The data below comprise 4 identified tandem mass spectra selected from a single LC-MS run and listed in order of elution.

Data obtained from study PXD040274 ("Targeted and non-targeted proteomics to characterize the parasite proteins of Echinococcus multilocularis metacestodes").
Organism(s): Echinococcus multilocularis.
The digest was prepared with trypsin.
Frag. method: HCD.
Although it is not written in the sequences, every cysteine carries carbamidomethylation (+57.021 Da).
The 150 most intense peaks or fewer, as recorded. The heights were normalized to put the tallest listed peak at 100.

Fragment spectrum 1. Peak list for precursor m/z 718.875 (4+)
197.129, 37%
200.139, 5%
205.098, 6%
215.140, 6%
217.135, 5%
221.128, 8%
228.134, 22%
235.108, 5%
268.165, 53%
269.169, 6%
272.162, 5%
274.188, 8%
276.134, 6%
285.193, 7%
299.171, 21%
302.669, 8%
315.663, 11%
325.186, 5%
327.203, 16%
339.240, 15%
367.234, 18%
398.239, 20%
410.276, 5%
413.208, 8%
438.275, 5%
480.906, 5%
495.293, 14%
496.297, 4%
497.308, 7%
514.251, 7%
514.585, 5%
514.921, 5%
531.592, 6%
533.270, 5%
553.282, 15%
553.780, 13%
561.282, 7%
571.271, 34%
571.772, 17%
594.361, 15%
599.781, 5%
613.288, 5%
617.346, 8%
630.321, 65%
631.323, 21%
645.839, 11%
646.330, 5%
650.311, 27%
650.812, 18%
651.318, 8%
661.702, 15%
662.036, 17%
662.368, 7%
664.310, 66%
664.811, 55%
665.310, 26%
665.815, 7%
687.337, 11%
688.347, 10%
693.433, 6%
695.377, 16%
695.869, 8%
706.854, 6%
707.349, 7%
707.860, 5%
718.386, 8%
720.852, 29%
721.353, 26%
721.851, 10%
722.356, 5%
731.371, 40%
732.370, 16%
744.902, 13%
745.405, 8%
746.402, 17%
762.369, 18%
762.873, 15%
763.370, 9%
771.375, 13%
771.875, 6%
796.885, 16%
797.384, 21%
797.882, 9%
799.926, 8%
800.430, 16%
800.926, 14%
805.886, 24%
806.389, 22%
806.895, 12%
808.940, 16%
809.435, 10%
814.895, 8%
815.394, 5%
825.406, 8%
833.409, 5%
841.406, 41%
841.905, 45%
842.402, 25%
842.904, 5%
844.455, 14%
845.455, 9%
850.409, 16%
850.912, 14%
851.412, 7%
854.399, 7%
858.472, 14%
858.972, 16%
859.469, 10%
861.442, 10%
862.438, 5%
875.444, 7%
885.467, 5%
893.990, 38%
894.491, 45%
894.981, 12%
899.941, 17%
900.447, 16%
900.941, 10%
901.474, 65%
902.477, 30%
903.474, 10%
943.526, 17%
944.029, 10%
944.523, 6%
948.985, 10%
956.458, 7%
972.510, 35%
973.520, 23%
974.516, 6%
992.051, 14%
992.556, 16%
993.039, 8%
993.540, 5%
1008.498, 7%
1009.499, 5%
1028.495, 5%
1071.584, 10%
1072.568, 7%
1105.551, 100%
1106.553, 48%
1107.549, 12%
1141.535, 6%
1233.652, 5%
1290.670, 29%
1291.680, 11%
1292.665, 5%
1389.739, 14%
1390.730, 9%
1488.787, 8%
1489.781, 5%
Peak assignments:
* 533.270 = y(4)
* 630.321 = y(5) +P
* 315.663 = y(5)(2+)
* 731.371 = y(6) +T
* 844.455 = y(7) +I
* 901.474 = y(8) +G
* 972.510 = y(9) +A
* 1071.584 = y(10) +V
* 825.406 = b(6)
* 413.208 = b(6)(2+)
* 956.458 = b(7) +M
* 514.251 = b(8)(2+) +A
* 1141.535 = b(9) +N
* 571.271 = b(9)(2+)
* 664.310 = b(10)(2+) +W
* 720.852 = b(11)(2+) +I
* 480.906 = b(11)(3+)
* 771.375 = b(12)(2+) +T
* 814.895 = b(13)(2+) +S
* 850.409 = b(14)(2+) +A
* 899.941 = b(15)(2+) +V
* 613.288 = y(5)-NH3
* 948.985 = y(18)-NH3(2+)
* 762.369 = b(12)-H2O(2+)
* 805.886 = b(13)-H2O(2+)
* 841.406 = b(14)-H2O(2+)
* 228.134 = internal VAG
* 272.162 = internal GIT
* 327.203 = internal VVAG
* 571.772 = b(9)(2+) M+1
* 631.323 = y(5) M+1
* 664.811 = b(10)(2+) M+1
* 665.310 = b(10)(2+) M+2
* 665.815 = b(10)(2+) M+3
* 721.353 = b(11)(2+) M+1
* 721.851 = b(11)(2+) M+2
* 722.356 = b(11)(2+) M+3
* 732.370 = y(6) M+1
* 762.873 = b(12)-H2O(2+) M+1
* 763.370 = b(12)-H2O(2+) M+2
* 771.875 = b(12)(2+) M+1
* 806.389 = b(13)-H2O(2+) M+1
* 806.895 = b(13)-H2O(2+) M+2
* 815.394 = b(13)(2+) M+1
* 841.905 = b(14)-H2O(2+) M+1
* 842.402 = b(14)-H2O(2+) M+2
* 842.904 = b(14)-H2O(2+) M+3
* 845.455 = y(7) M+1
* 850.912 = b(14)(2+) M+1
* 851.412 = b(14)(2+) M+2
* 900.447 = b(15)(2+) M+1
* 900.941 = b(15)(2+) M+2
* 902.477 = y(8) M+1
* 903.474 = y(8) M+2
* 973.520 = y(9) M+1
* 974.516 = y(9) M+2
Proposed peptides:
#1 RFQQQHMANWITSAVVAGITPTQER picked at isotope +3 | 99%
Modifications: none
Bonds covered: 16 of 24
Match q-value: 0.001
Measured neutral mass: 2871.471 Da (M+3 peak)

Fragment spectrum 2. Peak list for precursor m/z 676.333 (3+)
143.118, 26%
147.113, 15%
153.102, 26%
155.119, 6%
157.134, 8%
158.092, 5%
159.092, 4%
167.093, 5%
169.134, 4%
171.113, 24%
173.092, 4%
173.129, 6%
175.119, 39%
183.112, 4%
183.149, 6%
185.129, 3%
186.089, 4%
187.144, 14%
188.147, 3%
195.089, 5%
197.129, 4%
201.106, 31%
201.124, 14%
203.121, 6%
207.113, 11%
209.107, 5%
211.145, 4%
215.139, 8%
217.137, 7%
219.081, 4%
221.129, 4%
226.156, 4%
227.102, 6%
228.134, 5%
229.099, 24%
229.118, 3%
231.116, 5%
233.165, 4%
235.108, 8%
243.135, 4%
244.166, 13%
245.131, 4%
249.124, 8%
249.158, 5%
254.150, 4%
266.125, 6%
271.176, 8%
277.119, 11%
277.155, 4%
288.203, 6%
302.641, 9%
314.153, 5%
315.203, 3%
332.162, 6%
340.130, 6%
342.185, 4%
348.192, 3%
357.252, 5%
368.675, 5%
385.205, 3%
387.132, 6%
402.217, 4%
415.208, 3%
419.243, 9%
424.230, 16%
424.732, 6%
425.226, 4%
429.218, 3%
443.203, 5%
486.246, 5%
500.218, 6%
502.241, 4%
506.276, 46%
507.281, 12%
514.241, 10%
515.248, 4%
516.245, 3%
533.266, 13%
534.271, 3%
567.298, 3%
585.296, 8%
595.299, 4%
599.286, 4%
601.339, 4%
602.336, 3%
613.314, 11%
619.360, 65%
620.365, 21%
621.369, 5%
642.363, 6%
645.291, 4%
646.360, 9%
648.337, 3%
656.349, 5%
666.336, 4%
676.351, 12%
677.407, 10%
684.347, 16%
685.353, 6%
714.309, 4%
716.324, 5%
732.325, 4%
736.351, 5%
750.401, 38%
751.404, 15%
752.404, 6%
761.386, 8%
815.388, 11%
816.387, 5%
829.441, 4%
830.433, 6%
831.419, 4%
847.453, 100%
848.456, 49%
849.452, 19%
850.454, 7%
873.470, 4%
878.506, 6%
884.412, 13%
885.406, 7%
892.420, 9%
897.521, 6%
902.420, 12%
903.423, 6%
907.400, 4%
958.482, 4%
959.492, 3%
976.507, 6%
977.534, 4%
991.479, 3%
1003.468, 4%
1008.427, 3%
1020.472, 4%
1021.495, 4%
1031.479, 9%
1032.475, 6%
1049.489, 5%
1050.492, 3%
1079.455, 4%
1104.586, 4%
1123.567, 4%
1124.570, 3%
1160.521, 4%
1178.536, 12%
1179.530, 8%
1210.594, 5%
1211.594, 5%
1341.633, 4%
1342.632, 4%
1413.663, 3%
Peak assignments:
* 175.119 = y(1) +R
* 288.203 = y(2) +L
* 419.243 = y(3) +M
* 506.276 = y(4) +S
* 619.360 = y(5) +L
* 750.401 = y(6) +M
* 847.453 = y(7) +P
* 424.230 = y(7)(2+)
* 1123.567 = y(9) +FE
* 1210.594 = y(10) +S
* 1341.633 = y(11) +M
* 171.113 = b(2) +VA
* 613.314 = b(6)
* 684.347 = b(7) +A
* 815.388 = b(8) +M
* 902.420 = b(9) +S
* 1049.489 = b(10) +F
* 1178.536 = b(11) +E
* 158.092 = y(1)-NH3
* 271.176 = y(2)-NH3
* 402.217 = y(3)-NH3
* 245.131 = y(4)-NH3(2+)
* 829.441 = y(7)-H2O
* 830.433 = y(7)-NH3
* 958.482 = y(8)-H2O
* 153.102 = b(2)-H2O
* 254.150 = b(3)-H2O
* 595.299 = b(6)-H2O
* 666.336 = b(7)-H2O
* 884.412 = b(9)-H2O
* 1031.479 = b(10)-H2O
* 516.245 = b(10)-H2O(2+)
* 1160.521 = b(11)-H2O
* 143.118 = a(2)
* 244.166 = a(3)
* 656.349 = a(7)
* 1021.495 = a(10)
* 167.093 = internal GH-CO
* 173.092 = internal AT
* 173.129 = internal LS-CO
* 183.112 = internal LS-H2O
* 195.089 = internal GH
* 201.106 = internal PM-CO
* 201.124 = internal LS
* 207.113 = internal SF-CO
* 219.081 = internal MS
* 221.129 = internal TF-CO
* 227.102 = internal EP
* 229.099 = internal PM
* 235.108 = internal SF
* 249.124 = internal TF
* 266.125 = internal GHA
* 277.119 = internal FE
* 314.153 = internal MLS-H2O
* 332.162 = internal MLS
* 342.185 = internal PML
* 429.218 = internal PMLS
* 443.203 = internal TFGH
* 424.732 = y(7)(2+) M+1
* 507.281 = y(4) M+1
* 620.365 = y(5) M+1
* 621.369 = y(5) M+2
* 685.353 = b(7) M+1
* 751.404 = y(6) M+1
* 752.404 = y(6) M+2
* 816.387 = b(8) M+1
* 848.456 = y(7) M+1
* 849.452 = y(7) M+2
* 850.454 = y(7) M+3
* 903.423 = b(9) M+1
* 959.492 = y(8)-H2O M+1
* 1032.475 = b(10)-H2O M+1
* 1050.492 = b(10) M+1
* 1124.570 = y(9) M+1
* 1179.530 = b(11) M+1
* 1211.594 = y(10) M+1
* 1342.632 = y(11) M+1
Proposed peptides:
#1 VATFGHAMSFEPMLSMLR picked at isotope +2 | 99%
Modifications: none
Bonds covered: 13 of 17
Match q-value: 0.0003
Measured neutral mass: 2025.977 Da (M+2 peak)

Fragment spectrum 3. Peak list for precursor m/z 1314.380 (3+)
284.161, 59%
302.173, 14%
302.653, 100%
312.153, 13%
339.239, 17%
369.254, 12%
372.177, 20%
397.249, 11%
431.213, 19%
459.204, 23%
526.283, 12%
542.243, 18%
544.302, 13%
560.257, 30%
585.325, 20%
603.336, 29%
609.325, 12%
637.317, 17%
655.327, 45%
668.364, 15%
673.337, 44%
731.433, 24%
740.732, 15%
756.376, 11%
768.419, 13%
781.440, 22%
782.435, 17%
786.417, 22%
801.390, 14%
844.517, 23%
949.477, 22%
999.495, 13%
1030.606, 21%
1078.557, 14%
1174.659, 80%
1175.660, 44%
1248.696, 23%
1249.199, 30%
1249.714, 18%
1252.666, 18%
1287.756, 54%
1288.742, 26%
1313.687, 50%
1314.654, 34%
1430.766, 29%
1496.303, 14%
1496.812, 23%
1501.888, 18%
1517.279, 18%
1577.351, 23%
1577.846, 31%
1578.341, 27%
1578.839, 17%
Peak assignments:
* 603.336 = y(5)
* 731.433 = y(6) +K
* 844.517 = y(7) +L
* 1030.606 = y(9) +SV
* 1174.659 = y(11) +GS
* 1287.756 = y(12) +L
* 1501.888 = y(14) +TL
* 1248.696 = y(23)(2+)
* 1577.351 = y(28)(2+)
* 302.173 = b(3) +ITS
* 544.302 = b(5) +LE
* 673.337 = b(6) +E
* 786.417 = b(7) +I
* 949.477 = b(8) +Y
* 585.325 = y(5)-H2O
* 284.161 = b(3)-H2O
* 397.249 = b(4)-H2O
* 526.283 = b(5)-H2O
* 655.327 = b(6)-H2O
* 768.419 = b(7)-H2O
* 339.239 = internal PIK
* 372.177 = internal LEE
* 431.213 = internal TSLE
* 668.364 = internal PIKEAE
* 1175.660 = y(11) M+1
* 1249.199 = y(23)(2+) M+1
* 1577.846 = y(28)(2+) M+1
* 1578.341 = y(28)(2+) M+2
* 1578.839 = y(28)(2+) M+3
Proposed peptides:
#1 ITSLEEIYMYSLPIKEAEIVDTLLGSSVLKDEVLK picked at isotope +2 | 90%
Modifications: none
Bonds covered: 13 of 34
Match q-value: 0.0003
Measured neutral mass: 3940.118 Da (M+2 peak)

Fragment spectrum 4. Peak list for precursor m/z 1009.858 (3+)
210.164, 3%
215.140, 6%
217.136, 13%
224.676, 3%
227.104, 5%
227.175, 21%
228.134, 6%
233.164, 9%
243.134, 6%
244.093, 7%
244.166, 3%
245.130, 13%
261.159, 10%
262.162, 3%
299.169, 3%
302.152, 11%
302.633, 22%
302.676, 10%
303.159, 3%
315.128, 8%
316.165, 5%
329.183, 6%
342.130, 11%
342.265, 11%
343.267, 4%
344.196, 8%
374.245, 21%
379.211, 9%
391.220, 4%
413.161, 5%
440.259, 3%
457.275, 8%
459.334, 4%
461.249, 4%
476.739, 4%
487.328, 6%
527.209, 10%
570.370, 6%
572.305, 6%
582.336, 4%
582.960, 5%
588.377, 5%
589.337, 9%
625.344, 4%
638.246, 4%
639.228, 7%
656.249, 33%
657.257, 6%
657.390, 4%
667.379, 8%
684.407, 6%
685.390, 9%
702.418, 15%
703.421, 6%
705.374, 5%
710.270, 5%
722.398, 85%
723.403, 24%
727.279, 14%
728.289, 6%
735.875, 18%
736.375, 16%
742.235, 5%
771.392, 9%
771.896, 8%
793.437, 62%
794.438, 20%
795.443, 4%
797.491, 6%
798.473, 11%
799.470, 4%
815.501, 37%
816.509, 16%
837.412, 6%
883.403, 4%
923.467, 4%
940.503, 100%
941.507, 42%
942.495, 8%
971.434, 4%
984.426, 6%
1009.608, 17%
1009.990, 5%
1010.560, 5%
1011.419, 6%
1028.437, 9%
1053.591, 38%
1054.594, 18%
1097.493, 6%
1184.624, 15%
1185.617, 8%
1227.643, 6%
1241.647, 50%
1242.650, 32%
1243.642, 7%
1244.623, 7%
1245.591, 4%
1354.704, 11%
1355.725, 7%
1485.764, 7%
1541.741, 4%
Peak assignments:
* 379.211 = y(3) +GFR
* 625.344 = y(5) +FV
* 722.398 = y(6) +P
* 793.437 = y(7) +A
* 940.503 = y(8) +F
* 1053.591 = y(9) +L
* 1184.624 = y(10) +M
* 1241.647 = y(11) +G
* 1485.764 = y(13) +ML
* 227.175 = b(2) +IL
* 374.245 = b(3) +F
* 487.328 = b(4) +L
* 588.377 = b(5) +T
* 702.418 = b(6) +N
* 815.501 = b(7) +L
* 1227.643 = b(11)
* 461.249 = y(4)-NH3
* 705.374 = y(6)-NH3
* 923.467 = y(8)-NH3
* 570.370 = b(5)-H2O
* 684.407 = b(6)-H2O
* 685.390 = b(6)-NH3
* 797.491 = b(7)-H2O
* 798.473 = b(7)-NH3
* 459.334 = a(4)
* 215.140 = internal LT
* 217.136 = internal ML-CO
* 227.104 = internal PE
* 228.134 = internal NL
* 233.164 = internal LF-CO
* 244.093 = internal NE
* 245.130 = internal ML
* 261.159 = internal LF
* 302.152 = internal MLG
* 315.128 = internal ANE
* 316.165 = internal FAP
* 329.183 = internal LTN
* 342.130 = internal PED
* 344.196 = internal PFV
* 527.209 = internal PEDAN
* 656.249 = internal PEDANE
* 262.162 = internal LF M+1
* 657.257 = internal PEDANE M+1
* 703.421 = b(6) M+1
* 723.403 = y(6) M+1
* 794.438 = y(7) M+1
* 795.443 = y(7) M+2
* 799.470 = b(7)-NH3 M+1
* 816.509 = b(7) M+1
* 941.507 = y(8) M+1
* 1054.594 = y(9) M+1
* 1185.617 = y(10) M+1
* 1242.650 = y(11) M+1
Proposed peptides:
#1 ILFLTNLPEDANEAMLGMLFAPFVGFR picked at isotope +1 | 99%
Modifications: none
Bonds covered: 16 of 26
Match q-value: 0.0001
Measured neutral mass: 3026.552 Da (M+1 peak)